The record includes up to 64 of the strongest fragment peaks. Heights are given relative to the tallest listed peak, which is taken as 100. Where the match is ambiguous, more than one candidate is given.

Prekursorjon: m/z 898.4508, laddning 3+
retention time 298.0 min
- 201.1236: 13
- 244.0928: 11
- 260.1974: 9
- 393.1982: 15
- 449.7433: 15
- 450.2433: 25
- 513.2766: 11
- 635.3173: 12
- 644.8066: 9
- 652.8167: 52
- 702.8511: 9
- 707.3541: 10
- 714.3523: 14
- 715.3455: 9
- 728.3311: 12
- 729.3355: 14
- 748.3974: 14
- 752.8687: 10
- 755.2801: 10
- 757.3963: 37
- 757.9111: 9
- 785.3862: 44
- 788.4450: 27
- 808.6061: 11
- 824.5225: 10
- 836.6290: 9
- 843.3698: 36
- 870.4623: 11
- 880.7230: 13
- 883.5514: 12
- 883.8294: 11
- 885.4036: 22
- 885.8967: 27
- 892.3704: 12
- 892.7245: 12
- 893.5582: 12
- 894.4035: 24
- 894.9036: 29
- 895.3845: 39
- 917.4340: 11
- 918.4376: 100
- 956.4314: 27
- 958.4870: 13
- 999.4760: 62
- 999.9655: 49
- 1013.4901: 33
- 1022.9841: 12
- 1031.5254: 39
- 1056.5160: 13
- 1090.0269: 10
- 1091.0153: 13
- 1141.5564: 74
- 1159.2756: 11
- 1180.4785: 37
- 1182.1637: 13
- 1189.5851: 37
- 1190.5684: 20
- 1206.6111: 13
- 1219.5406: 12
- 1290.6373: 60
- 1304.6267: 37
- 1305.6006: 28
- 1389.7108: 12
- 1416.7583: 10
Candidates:
1. (carb)-RAEISNAIDQYVTGTIGEDEDLIK (confident, 99%)
PTMs: carbamylation on the N-terminus
Calculated mass: 2692.3192 Da
Intensity explained: 45%
Bond coverage: 12 of 23
Protein: Bifunctional purine biosynthesis protein ATIC (ATIC, P31939)
Protein positions: 484-507
Taxon: Homo sapiens
Observed mass: 2692.331 Da
Stretches of unproven order: R1-I4, S5-N6, G14-T15, G17-L22, I23-K24
Fragment assignments: 260.1974 y(2)+; 918.4376 y(8)+; 1031.5254 y(9)+; 1189.5851 y(11)+; 1290.6373 y(12)+; 1389.7108 y(13)+; 1091.0153 y(20)++; 513.2766 b(4)+; 714.3523 b(6)+; 785.3862 b(7)+; 393.1982 b(7)++; 449.7433 b(8)++; 1013.4901 b(9)+; 1141.5564 b(10)+; 1304.6267 b(11)+; 652.8167 b(11)++; 752.8687 b(13)++; 715.3455 y(6)-NH3+; 757.3963 a(7)+; 201.1236 int(IS); 244.0928 int(DQ)

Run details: The sample was obtained from Homo sapiens. Recorded for this sample: material: cell lysate tryptic digest; method: 1D RP UHPLC-MS/MS, 360 min gradient. Peptides were produced with trypsin as the protease. Fragmentation mode: HCD.